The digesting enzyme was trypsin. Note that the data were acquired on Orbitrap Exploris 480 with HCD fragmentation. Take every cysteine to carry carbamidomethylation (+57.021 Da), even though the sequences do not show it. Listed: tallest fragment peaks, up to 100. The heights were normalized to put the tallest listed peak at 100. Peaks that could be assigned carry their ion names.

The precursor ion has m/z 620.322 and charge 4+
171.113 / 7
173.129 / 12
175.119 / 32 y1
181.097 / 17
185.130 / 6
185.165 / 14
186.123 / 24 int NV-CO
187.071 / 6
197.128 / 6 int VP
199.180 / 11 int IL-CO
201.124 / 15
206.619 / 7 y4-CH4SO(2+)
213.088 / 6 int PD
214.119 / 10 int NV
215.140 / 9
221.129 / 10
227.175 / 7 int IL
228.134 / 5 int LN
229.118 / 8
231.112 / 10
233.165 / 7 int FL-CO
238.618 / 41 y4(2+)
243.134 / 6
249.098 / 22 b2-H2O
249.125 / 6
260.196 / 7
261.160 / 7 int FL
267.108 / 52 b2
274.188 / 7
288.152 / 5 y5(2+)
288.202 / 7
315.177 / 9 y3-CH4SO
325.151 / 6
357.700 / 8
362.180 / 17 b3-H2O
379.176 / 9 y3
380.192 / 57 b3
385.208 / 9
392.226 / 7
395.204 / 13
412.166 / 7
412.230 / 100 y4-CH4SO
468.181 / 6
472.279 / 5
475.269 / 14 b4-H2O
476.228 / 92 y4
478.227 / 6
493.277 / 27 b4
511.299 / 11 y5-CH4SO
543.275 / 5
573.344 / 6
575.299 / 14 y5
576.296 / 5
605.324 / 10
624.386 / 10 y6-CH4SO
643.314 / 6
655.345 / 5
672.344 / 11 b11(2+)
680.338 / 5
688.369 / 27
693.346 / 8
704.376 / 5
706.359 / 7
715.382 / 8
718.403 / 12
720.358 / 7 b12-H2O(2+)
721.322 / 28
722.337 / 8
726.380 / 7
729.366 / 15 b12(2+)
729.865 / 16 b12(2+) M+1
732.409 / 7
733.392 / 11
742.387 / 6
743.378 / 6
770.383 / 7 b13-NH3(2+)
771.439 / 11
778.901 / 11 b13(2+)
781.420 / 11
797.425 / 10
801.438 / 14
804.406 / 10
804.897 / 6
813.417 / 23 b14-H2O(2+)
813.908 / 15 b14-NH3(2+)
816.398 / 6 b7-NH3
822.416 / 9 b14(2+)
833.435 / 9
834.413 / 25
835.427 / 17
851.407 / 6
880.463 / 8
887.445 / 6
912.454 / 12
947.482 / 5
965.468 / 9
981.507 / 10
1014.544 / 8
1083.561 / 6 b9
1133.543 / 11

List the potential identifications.
EHILPDQIHM(+15.99)LNVSFLVPGM(+15.99)R
ID confidence: high, 99%

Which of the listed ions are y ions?
y1, y3, y4 and y5.